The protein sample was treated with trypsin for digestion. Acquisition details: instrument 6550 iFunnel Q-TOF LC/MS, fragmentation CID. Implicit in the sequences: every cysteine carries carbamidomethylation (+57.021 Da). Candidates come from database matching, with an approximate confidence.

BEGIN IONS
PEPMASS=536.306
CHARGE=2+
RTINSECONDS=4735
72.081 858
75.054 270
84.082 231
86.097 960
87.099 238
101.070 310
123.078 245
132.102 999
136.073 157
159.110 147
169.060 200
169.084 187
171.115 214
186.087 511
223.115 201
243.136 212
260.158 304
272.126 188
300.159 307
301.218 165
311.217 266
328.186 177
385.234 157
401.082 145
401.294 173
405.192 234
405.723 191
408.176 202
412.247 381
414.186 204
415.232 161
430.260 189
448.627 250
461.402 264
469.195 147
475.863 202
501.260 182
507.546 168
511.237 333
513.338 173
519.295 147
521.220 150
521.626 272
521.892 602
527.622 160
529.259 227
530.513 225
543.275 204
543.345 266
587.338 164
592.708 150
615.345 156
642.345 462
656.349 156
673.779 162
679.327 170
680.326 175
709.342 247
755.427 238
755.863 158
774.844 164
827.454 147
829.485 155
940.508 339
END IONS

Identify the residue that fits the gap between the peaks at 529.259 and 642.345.
The interval measures 113.086 and matches leucine or isoleucine (L/I), residue mass 113.084.

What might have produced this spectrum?
1. VSGADVILGQI - high, 98%

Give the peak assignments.
132.102 is y1, 260.158 is y2, 430.260 is y4, 543.345 is y5, 529.259 is b6, 642.345 is b7, 755.427 is b8, 940.508 is b10, 243.136 is y2-NH3, 300.159 is y3-NH3, 159.110 is a2, 328.186 is internal DVI, 72.081 is imm V, 86.097 is imm L/I, 101.070 is imm Q